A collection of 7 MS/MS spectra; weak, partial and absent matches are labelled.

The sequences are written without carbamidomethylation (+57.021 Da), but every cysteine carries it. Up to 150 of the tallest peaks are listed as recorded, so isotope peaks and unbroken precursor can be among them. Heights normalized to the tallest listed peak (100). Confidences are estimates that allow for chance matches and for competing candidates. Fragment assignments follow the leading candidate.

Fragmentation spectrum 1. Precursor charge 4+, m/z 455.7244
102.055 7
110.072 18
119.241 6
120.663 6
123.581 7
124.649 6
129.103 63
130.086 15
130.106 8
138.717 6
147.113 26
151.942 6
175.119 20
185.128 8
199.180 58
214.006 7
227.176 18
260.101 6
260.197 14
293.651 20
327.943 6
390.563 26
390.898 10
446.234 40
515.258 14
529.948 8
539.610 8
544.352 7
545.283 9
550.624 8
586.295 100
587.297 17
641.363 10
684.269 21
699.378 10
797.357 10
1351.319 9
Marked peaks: -
Proposed peptides: no peptide assigned

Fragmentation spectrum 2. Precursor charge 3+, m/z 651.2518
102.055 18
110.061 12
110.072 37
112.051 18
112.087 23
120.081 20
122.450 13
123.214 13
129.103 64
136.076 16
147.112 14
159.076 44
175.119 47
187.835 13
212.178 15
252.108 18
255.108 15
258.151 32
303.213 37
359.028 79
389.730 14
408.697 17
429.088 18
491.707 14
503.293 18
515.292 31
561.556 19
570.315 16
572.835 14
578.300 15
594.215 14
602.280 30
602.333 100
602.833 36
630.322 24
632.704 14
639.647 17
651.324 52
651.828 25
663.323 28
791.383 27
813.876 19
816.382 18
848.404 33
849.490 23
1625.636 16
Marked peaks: -
Proposed peptides: unassigned

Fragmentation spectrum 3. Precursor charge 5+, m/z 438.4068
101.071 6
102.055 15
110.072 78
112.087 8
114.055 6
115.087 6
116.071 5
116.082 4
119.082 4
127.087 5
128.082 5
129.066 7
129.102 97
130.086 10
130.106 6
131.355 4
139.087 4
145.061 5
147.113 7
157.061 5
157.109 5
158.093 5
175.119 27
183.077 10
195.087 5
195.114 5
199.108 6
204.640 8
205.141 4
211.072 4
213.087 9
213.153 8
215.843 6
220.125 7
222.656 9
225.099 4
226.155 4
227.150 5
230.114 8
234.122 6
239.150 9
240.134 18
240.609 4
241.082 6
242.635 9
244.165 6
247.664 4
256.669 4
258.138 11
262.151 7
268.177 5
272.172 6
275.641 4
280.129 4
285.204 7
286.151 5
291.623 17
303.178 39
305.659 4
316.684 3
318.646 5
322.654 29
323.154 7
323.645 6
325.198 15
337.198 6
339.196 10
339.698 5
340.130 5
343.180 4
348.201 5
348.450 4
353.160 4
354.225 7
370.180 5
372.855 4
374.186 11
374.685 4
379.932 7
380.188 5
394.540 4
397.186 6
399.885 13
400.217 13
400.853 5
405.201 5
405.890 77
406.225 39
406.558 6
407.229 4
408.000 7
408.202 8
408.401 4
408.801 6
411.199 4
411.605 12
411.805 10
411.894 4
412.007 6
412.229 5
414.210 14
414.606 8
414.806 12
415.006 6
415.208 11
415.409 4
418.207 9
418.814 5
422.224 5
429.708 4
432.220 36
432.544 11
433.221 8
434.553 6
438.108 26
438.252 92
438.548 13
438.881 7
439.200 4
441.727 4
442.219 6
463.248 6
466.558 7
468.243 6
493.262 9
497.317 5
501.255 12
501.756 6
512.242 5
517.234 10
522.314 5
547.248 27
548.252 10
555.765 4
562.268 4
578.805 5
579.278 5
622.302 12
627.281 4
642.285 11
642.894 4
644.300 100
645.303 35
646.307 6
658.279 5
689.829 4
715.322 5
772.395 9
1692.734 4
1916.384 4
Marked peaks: -
Proposed peptides: not identified

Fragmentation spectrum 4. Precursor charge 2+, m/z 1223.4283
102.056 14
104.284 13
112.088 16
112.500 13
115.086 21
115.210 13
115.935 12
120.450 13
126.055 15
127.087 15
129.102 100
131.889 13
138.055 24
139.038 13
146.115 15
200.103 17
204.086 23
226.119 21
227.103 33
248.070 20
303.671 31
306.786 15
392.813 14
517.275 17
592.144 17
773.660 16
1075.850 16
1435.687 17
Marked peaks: -
Proposed peptides: no reliable match

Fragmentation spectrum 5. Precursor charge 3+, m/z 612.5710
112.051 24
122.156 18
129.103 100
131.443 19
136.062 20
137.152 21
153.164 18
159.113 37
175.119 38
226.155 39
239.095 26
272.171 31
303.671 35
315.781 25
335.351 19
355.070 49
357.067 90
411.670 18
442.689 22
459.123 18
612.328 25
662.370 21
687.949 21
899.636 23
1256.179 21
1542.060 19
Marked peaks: -
Proposed peptides: none found

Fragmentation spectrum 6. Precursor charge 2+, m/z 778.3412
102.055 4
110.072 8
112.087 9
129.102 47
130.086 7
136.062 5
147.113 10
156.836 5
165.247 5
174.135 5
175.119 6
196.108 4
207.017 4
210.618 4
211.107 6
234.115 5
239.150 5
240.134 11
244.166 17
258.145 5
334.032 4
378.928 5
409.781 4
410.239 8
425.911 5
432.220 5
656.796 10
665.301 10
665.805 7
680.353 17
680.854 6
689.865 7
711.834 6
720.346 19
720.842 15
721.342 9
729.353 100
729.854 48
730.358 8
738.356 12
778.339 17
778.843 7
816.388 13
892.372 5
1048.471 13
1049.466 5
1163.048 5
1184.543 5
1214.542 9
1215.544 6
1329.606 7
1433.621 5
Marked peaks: -
Proposed peptides: no peptide assigned

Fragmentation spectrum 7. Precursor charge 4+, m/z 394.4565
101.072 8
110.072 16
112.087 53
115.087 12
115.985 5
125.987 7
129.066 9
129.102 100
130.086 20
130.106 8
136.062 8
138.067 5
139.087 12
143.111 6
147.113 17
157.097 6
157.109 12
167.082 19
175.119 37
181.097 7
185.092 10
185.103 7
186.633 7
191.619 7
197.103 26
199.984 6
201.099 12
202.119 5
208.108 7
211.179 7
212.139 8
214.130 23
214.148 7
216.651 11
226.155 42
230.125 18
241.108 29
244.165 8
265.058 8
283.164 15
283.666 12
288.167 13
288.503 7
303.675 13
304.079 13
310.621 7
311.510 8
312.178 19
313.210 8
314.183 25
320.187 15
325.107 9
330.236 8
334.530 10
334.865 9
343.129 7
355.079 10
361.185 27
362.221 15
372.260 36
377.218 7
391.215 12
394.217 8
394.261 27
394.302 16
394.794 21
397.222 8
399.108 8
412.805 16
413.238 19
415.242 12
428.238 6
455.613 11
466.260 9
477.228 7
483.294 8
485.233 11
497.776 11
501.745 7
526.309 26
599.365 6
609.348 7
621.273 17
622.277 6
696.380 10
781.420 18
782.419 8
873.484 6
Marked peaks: -
Proposed peptides: no confident match

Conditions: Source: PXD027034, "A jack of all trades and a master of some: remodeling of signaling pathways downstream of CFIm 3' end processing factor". The biological material was derived from Homo sapiens. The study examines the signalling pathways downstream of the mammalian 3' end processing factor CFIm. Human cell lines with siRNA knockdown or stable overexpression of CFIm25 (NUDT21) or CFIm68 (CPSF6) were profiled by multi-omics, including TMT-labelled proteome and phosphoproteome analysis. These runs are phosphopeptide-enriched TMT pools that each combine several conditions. MS used: Q Exactive HF.